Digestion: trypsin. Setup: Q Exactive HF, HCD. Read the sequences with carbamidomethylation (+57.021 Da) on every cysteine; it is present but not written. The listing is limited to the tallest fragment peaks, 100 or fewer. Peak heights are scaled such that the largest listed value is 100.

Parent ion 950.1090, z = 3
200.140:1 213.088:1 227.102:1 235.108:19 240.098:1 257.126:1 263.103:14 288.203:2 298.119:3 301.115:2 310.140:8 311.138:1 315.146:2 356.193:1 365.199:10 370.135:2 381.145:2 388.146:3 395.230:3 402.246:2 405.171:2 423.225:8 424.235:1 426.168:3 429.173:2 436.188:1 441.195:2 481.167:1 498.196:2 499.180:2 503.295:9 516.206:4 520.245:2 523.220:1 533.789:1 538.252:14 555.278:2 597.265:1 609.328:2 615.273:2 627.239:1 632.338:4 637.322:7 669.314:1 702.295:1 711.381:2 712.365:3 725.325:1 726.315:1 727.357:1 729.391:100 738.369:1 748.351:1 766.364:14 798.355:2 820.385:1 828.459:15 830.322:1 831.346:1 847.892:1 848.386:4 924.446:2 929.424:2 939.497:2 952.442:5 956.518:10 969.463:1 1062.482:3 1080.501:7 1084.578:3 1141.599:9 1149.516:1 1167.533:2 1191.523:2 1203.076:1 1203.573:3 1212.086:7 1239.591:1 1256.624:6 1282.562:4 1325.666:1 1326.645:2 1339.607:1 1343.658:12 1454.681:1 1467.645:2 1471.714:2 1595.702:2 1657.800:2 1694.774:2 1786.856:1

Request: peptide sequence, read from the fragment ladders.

Converting the precursor at m/z 950.1090 (3+) to neutral mass gives 2847.305 Da.

y series, read from the C-terminus, beginning at water plus a proton (19.018):
y2 288.203: +269.185 = maybe L/I + R; order not shown
y3 402.246: +114.043 = N
y4 503.295: +101.049 = T
y5 632.338: +129.043 = E
y6 729.391: +97.053 = P
y7 828.459: +99.068 = V
y8 956.518: +128.059 = Q
y9 1084.578: +128.060 = Q
y10 1141.599: +57.021 = G
y11 1256.624: +115.025 = a mass that would fit D
y12 1343.658: +87.034 = S
y13 1471.714: +128.056 = Q
y14 1657.800: +186.086 = W
What remains between the final y ion and the whole peptide (MH+)? 1190.51 = an unread stretch

Reading from the N-terminal end, the b series starts at a proton (1.007):
b2 263.103: +262.096 = maybe D + F, or M + M; order not shown
b3 426.168: +163.065 = Y
b4 523.220: +97.052 = P
b(n) 848.386: +325.166 = an unread stretch
b(n) 1062.482: +214.096 = maybe D + V; order not shown
b(n) 1191.523: +129.041 = E

Combined: (262.096 Da)YP(325.166 Da)(214.096 Da)EWQS(115.025 Da)GQQVPETN(269.185 Da). These steps give only the mass of each gap.

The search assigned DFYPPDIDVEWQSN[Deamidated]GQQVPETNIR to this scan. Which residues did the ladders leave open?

262.096: DF, 262.095 by calculation
325.166: PDI, 325.164 by calculation
214.096: DV, 214.095 by calculation
115.025: N[Deamidated], 115.027 by calculation
269.185: IR, 269.185 by calculation
Peptide mass: 2847.299 Da (calculated).

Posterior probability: 99%
Peak annotations:
* 213.088 = int PD
* 227.102 = int PE
* 235.108 = a2
* 257.126 = int QQ
* 263.103 = b2
* 288.203 = y2
* 301.115 = int N[Deamidated]GQ
* 310.140 = int PPD
* 311.138 = int FY
* 315.146 = int WQ
* 356.193 = y6-H2O(2+)
* 365.199 = y6(2+)
* 388.146 = int QSN[Deamidated]G
* 402.246 = y3
* 423.225 = int PPDI
* 426.168 = b3
* 429.173 = int N[Deamidated]GQQ
* 503.295 = y4
* 523.220 = b4
* 533.789 = y9-H2O(2+)
* 538.252 = int PPDID
* 555.278 = int PETNI
* 632.338 = y5
* 637.322 = int PPDIDV
* 669.314 = int PDIDVE
* 711.381 = y6-H2O
* 712.365 = y6-NH3
* 727.357 = y13-H2O(2+)
* 729.391 = y6
* 820.385 = a7
* 828.459 = y7
* 848.386 = b7
* 939.497 = y8-NH3
* 956.518 = y8
* 1062.482 = b9
* 1084.578 = y9
* 1141.599 = y10
* 1191.523 = b10
* 1203.076 = y21-H2O(2+)
* 1203.573 = y21-NH3(2+)
* 1212.086 = y21(2+)
* 1239.591 = y11-NH3
* 1256.624 = y11
* 1343.658 = y12
* 1454.681 = y13-NH3
* 1471.714 = y13
* 1657.800 = y14